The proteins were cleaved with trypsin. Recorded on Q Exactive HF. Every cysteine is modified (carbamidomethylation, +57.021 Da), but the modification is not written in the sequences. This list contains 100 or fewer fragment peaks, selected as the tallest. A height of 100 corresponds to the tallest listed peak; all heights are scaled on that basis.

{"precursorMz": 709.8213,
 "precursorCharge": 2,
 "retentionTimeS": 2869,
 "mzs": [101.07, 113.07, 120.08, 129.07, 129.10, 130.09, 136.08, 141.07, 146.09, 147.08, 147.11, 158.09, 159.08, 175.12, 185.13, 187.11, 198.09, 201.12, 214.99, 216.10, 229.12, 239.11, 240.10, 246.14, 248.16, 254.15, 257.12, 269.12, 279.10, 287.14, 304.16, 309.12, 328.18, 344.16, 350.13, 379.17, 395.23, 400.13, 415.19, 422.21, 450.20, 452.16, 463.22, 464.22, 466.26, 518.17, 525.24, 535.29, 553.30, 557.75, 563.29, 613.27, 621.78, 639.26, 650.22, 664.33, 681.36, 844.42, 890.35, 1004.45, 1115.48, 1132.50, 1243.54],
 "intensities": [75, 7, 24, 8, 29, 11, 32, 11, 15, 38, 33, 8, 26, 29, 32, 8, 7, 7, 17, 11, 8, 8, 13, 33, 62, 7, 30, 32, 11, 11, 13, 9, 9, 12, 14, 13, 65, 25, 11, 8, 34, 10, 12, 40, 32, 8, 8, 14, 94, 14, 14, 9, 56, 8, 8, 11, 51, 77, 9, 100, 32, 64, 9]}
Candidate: ASQQCYQSAFTK
Estimated confidence: 99%
Modified residues: only the fixed ones; Calculated mass: 1417.6296 Da; Explained intensity: 68%; Cleavages seen: 10 of 11; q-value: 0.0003; Observed mass: 1417.628 Da; Stretches of unproven order: A1-S2
Matched peaks: 101.07 immonium Q, 120.08 immonium F, 129.10 y1-H2O, 130.09 y1-NH3, 136.08 immonium Y, 141.07 b2-H2O, 147.11 y1, 159.08 b2, 198.09 int(SQ-H2O), 216.10 int(SQ), 248.16 y2, 257.12 int(QQ), 269.12 b3-H2O, 287.14 b3, 344.16 int(SQQ), 395.23 y3, 415.19 b4, 452.16 int(QCY), 466.26 y4, 535.29 y5-H2O, 553.30 y5, 557.75 y9-H2O++, 621.78 y10-H2O++, 664.33 y6-NH3, 681.36 y6, 844.42 y7, 1004.45 y8, 1115.48 y9-NH3, 1132.50 y9, 1243.54 y10-NH3